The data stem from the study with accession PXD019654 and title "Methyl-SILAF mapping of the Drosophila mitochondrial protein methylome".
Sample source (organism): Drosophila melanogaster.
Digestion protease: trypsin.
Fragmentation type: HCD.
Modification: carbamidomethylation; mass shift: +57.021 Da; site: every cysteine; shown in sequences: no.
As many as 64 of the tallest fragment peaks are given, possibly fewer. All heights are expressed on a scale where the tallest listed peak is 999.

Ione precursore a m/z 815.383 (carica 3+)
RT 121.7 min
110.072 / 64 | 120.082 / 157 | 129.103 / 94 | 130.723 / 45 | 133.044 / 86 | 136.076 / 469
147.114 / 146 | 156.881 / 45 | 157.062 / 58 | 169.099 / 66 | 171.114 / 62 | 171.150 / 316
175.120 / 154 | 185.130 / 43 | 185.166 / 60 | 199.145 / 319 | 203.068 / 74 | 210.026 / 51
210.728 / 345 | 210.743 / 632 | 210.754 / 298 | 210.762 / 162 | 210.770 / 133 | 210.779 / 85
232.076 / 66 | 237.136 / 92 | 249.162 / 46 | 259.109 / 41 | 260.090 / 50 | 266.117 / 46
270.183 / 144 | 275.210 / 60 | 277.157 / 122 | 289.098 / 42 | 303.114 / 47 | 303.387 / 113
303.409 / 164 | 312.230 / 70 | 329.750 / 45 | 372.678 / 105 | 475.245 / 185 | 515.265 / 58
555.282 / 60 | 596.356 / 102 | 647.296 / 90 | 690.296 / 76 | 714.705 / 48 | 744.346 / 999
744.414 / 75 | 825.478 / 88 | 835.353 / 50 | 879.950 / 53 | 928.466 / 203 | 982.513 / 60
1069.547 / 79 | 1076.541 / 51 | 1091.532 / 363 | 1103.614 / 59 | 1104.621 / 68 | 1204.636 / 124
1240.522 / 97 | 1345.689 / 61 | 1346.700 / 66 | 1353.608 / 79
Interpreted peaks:
| m/z | ion |
|---|---|
| 175.120 | y1 |
| 475.245 | y3 |
| 647.296 | y5 |
| 744.346 | y6 |
| 372.678 | y6^2+ |
| 928.466 | y8 |
| 1091.532 | y9 |
| 203.068 | b2 |
| 260.090 | b3 |
| 690.296 | b7 |
| 1240.522 | b11 |
| 1353.608 | b12 |
| 835.353 | b8-H2O |
| 110.072 | H immonium |
| 133.044 | C(cam) immonium |
| 136.076 | Y immonium |
Assignment: SDGSTELYQCVIYLAPGDYHR
Match confidence: 99%
Modified residues: only the fixed ones | Matched intensity: 37% | Bond coverage: 10 of 20 | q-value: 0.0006 | Order not fixed by the main ion series: S1-D2, S4-L7, Y8-V11, L14-A15, G17-D18, Y19-H20